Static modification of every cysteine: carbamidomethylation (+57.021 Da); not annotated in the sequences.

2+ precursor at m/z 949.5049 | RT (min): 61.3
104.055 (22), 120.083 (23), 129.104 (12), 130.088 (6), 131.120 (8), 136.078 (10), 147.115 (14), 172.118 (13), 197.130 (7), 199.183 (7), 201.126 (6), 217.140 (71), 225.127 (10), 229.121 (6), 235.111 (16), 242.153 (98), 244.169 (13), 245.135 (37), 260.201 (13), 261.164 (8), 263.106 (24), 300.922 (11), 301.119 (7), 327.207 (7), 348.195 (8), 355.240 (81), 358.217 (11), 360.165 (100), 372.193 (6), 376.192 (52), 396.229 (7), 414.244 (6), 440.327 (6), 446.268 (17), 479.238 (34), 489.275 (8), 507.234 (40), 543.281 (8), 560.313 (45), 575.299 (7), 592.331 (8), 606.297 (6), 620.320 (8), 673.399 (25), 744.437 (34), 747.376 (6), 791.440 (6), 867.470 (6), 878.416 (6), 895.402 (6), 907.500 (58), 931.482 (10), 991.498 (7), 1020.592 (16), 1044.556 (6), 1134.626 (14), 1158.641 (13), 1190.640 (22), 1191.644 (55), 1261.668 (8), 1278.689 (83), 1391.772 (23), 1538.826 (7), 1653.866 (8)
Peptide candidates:
* MIDFLSGNIYAINGEIK, near certain
Molecular formula: C86H136N20O26S; Theoretical neutral mass: 1896.9655 Da; Precursor error: +15.6 ppm; Explained intensity: 71%; Backbone bonds with an ion: 14 of 16; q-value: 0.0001; Protein match: Cell division protein SepF (sepF, A0A1D2LWH4); Protein positions: 120-136; Protein's organism: Brochothrix thermosphacta; Neutral mass: 1896.995 Da
Interpreted peaks: M immonium = 104.055, F immonium = 120.083, y1-H2O+ = 129.104, y1-NH3+ = 130.088, Y immonium = 136.078, y1+ = 147.115, LS internal = 201.126, a2+ = 217.140, ID internal = 229.121, YA internal = 235.111, b2+ = 245.135, y2+ = 260.201, FL internal = 261.164, DF internal = 263.106, NGE internal = 301.119, FLS internal = 348.195, b3+ = 360.165, LSGN internal = 372.193, IDF internal = 376.192, y4+ = 446.268, a4+ = 479.238, IDFL internal = 489.275, b4+ = 507.234, y5-NH3+ = 543.281, y5+ = 560.313, b5+ = 620.320, y6+ = 673.399, y7+ = 744.437, b8+ = 878.416, y8+ = 907.500, b9+ = 991.498, y9+ = 1020.592, y10+ = 1134.626, y11+ = 1191.644, y12-NH3+ = 1261.668, y12+ = 1278.689, y13+ = 1391.772, y14+ = 1538.826, y15+ = 1653.866

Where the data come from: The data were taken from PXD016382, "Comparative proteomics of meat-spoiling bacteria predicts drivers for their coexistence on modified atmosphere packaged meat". The sample: material: bacterial cells; medium: meat simulation medium; time: exponential growth phase. Proteolysis: trypsin. Recorded with HCD fragmentation (instrument: Q Exactive HF-X).